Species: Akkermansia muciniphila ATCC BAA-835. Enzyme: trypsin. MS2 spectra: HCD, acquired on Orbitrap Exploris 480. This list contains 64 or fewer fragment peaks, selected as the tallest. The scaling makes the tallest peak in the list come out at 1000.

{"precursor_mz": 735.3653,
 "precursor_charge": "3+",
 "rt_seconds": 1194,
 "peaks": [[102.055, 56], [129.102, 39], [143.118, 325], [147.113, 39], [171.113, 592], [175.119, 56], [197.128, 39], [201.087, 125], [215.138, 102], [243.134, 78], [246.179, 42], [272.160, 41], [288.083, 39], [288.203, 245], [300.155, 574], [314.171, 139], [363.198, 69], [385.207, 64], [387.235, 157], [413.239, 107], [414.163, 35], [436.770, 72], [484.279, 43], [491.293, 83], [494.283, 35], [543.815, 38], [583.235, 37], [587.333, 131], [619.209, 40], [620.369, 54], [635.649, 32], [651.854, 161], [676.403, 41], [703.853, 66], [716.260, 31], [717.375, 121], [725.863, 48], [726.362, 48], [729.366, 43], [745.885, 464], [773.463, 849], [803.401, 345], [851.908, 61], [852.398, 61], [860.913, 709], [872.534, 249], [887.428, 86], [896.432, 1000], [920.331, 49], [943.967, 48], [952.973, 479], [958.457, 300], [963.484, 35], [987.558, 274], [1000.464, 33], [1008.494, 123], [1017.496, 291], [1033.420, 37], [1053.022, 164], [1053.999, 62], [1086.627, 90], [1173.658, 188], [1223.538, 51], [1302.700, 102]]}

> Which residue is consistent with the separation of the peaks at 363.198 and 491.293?
The step is 128.095; lysine (K) has residue mass 128.095 and matches it.

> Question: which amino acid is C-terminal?
Arginine [R].

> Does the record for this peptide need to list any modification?
Modifications to report: none.

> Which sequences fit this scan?
VAELADDGMESVDVPGKKTSR - 0.99

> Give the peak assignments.
Imm-E 102.055, a(2) 143.118, b(2) 171.113, y(1) 175.119, internal VP 197.128, internal AE 201.087, internal EL-CO 215.138, internal EL 243.134, a(3) 272.160, internal DDG 288.083, b(3) 300.155, internal AEL 314.171, y(3) 363.198, internal AELA 385.207, y(7)++ 387.235, b(4) 413.239, y(8)++ 436.770, b(5) 484.279, y(4) 491.293, y(9)++ 494.283, y(10)++ 543.815, y(11)++ 587.333, y(18)+++ 635.649, y(12)++ 651.854, y(13)++ 717.375, parent-H2O+++ 729.366, y(14)++ 745.885, y(7) 773.463, y(15)++ 803.401, y(16)-H2O++ 851.908, y(16)-NH3++ 852.398, y(16)++ 860.913, y(8) 872.534, y(17)-H2O++ 887.428, y(17)++ 896.432, y(18)-H2O++ 943.967, y(18)++ 952.973, y(9) 987.558, y(19)-H2O++ 1008.494, y(19)++ 1017.496, y(20)++ 1053.022, y(10) 1086.627, y(11) 1173.658, y(12) 1302.700